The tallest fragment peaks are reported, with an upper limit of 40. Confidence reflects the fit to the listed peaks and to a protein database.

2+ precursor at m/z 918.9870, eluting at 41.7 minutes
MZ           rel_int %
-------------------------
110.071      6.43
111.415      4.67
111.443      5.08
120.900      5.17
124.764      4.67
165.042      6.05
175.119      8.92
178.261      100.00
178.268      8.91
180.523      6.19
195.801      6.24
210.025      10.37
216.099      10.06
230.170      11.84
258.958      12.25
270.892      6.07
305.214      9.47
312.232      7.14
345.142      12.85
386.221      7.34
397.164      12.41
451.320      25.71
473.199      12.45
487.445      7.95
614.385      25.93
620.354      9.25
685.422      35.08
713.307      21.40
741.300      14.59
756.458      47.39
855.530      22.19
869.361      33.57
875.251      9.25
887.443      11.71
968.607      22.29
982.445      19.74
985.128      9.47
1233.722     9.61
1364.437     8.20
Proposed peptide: TNEQMHQLVAAYK(tmtpro) [0.99]
PTMs: a TMTpro tag on K13
Elemental formula: C74[13C]7H130N20[15N]2O24S
Calculated monoisotopic mass: 1835.9525 Da
Error: +3.8 ppm
Backbone bonds with an ion: 11 of 12
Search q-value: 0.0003
Residues whose order the peaks leave open: T1-N2
Interpreted peaks:
m/z 451.320: y1
m/z 614.385: y2
m/z 685.422: y3
m/z 756.458: y4
m/z 855.530: y5
m/z 968.607: y6
m/z 1233.722: y8
m/z 216.099: b2
m/z 345.142: b3
m/z 473.199: b4
m/z 741.300: b6
m/z 869.361: b7
m/z 982.445: b8
m/z 713.307: a6
m/z 397.164: internal QMH
m/z 110.071: immonium H
m/z 305.214: whole tag

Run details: The biological material was derived from Mus musculus. Sample conditions: material: heart. Peptides were generated by digestion with trypsin. Spectra were recorded on Orbitrap Fusion Lumos using HCD fragmentation.